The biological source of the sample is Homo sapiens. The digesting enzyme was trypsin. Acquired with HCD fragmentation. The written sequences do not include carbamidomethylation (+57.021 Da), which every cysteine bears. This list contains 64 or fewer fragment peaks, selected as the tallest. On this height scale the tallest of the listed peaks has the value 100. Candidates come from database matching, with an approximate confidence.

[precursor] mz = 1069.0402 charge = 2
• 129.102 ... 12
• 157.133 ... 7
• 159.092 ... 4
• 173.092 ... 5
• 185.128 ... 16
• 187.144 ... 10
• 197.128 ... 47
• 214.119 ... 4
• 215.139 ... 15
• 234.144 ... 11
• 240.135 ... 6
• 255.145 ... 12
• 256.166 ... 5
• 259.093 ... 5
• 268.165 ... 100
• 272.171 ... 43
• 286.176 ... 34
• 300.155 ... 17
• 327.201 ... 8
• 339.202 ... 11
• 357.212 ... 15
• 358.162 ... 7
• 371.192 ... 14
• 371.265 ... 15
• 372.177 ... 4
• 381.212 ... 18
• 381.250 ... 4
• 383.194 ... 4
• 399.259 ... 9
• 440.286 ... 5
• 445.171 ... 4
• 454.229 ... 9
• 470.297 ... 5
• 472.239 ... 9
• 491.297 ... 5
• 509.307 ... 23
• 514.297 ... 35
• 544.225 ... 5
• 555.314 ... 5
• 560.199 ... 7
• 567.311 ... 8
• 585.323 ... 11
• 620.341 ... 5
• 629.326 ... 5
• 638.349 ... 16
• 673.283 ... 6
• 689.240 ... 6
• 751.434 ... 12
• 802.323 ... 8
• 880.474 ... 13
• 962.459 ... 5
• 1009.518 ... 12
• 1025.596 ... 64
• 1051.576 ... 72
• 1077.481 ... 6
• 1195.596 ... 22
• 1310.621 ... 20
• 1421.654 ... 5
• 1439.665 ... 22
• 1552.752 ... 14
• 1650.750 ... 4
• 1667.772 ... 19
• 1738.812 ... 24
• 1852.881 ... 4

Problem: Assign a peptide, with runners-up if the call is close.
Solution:
#1 LTALADLEDWEELEKFSK (near certain)

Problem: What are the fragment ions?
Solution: y1-H2O 129.102 | internal AL-CO 157.133 | imm W 159.092 | internal TA 173.092 | internal AL 185.128 | a2 187.144 | b2-H2O 197.128 | b2 215.139 | y2 234.144 | internal ALA 256.166 | internal EE 259.093 | b3-H2O 268.165 | b3 286.176 | internal LAD 300.155 | internal TALA 357.212 | internal DLE 358.162 | internal ALAD 371.192 | a4 371.265 | internal EEL 372.177 | y3 381.212 | b4-H2O 381.250 | b4 399.259 | internal WEE 445.171 | b5 470.297 | y4-H2O 491.297 | y4 509.307 | internal EDWE 560.199 | b6-H2O 567.311 | b6 585.323 | y5-H2O 620.341 | y5 638.349 | y6 751.434 | y7 880.474 | y8 1009.518 | y9 1195.596 | y10 1310.621 | y11-H2O 1421.654 | y11 1439.665 | y12 1552.752 | y13-NH3 1650.750 | y13 1667.772 | y14 1738.812

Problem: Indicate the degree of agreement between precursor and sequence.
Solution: The error is +1.5 ppm relative to the theoretical m/z of 1069.0386.

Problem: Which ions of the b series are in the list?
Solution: b2, b3, b4, b5 and b6.